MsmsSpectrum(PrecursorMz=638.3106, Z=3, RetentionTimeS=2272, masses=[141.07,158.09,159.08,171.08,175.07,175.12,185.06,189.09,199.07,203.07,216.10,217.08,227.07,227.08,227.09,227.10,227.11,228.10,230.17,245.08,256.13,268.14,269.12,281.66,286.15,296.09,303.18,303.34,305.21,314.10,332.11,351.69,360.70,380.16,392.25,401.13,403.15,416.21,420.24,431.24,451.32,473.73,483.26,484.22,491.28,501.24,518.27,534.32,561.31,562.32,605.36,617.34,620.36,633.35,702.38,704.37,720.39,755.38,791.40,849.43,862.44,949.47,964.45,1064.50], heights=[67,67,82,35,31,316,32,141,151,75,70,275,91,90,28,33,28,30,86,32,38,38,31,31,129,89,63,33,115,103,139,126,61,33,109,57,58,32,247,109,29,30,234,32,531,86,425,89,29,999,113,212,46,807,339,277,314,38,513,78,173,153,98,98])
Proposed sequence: (tmtpro)-DAAASEDSASSVSQQR, 99%
Mods: a TMTpro tag on the N-terminus; Molecular formula: C69[13C]7H126N22[15N]2O33; Cleavages seen: 15 of 15; Stretches of unproven order: none
Peaks accounted for:
mz,ion
141.07,internal AS-H2O
158.09,y1-NH3
159.08,internal AS
175.07,internal SS
175.12,y1
185.06,internal DS-H2O
189.09,internal SE-CO
199.07,internal SE-H2O
203.07,internal DS
216.10,internal SQ
217.08,internal SE
227.07,internal ED-H2O
245.08,internal ED
286.15,y2-NH3
303.18,y2
305.21,tag ion
314.10,internal SED-H2O
332.11,internal SED
392.25,a1
403.15,internal ASED
420.24,b1
431.24,y3
491.28,b2
501.24,y4-NH3
518.27,y4
534.32,a3
562.32,b3
605.36,a4
617.34,y5
633.35,b4
702.38,b5-H2O
704.37,y6
720.39,b5
791.40,y7
849.43,b6
862.44,y8
949.47,y9
964.45,b7
1064.50,y10

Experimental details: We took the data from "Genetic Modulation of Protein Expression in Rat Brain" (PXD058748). Source species: Rattus norvegicus. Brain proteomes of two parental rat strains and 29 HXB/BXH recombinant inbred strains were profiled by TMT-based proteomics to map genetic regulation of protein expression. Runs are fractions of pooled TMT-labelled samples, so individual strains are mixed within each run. Conditions of this sample: material: whole brain. The digesting enzyme was trypsin. Measured on Orbitrap Fusion (HCD).